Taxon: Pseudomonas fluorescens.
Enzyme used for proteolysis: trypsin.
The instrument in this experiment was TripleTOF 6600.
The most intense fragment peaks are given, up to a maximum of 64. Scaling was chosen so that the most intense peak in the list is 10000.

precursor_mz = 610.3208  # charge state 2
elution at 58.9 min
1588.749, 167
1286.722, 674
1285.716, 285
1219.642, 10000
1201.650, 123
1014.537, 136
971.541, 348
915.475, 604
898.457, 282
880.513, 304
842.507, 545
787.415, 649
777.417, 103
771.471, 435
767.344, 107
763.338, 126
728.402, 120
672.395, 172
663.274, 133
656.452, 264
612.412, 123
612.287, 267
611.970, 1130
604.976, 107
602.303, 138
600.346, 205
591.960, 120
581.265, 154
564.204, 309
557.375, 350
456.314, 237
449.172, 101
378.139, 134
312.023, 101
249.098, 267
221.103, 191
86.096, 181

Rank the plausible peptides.
[Gln->pyro-Glu]-QHEADVVVLAR, secure, 99%

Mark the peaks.
86.096 immonium L/I | 221.103 a2 | 249.098 b2 | 378.139 b3 | 449.172 b4 | 557.375 y5 | 564.204 b5 | 663.274 b6 | 771.471 y7 | 842.507 y8 | 971.541 y9 | 1219.642 precursor